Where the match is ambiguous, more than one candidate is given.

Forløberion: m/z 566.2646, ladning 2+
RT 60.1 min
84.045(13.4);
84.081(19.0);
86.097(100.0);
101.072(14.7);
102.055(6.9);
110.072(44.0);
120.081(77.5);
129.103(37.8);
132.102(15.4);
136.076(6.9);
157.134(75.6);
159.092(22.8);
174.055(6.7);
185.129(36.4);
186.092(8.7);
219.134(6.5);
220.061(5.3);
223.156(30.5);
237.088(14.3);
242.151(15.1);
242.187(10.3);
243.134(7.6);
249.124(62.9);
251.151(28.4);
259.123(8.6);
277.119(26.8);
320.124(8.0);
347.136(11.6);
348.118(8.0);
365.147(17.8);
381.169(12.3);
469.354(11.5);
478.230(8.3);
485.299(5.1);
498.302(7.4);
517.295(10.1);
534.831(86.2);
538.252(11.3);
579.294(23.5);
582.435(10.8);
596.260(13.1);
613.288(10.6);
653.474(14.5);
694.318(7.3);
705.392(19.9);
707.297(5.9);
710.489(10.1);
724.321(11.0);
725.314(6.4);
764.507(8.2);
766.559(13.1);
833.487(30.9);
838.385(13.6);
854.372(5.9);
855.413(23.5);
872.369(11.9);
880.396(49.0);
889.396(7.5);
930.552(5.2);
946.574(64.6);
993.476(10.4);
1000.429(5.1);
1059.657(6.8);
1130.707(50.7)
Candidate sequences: {"FEWGHSQQI": "90%"}
Chemical formula: C52H70N14O15; Theoretical neutral mass: 1130.5145 Da; Mass error: +0.1 ppm; Intensity explained: 35%; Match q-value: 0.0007; Species: Homo sapiens; Precursor neutral mass: 1130.515 Da; Stretches of unproven order: F1-E2, W3-Q7
Fragment assignments:
ion	m/z
imm. E-H2O	84.045
imm. L/I	86.097
imm. Q	101.072
imm. E	102.055
imm. H	110.072
imm. F	120.081
y1	132.102
imm. W	159.092
y2-H2O	242.151
y2-NH3	243.134
a2	249.124
b2	277.119
WGH internal	381.169
y7-NH3	838.385
y7	855.413
b7	872.369
b8	1000.429

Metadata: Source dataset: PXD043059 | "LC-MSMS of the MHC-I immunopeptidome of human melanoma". The sample comes from Homo sapiens. These peptides were analyzed without prior protease digestion. Instrument used: orbitrap.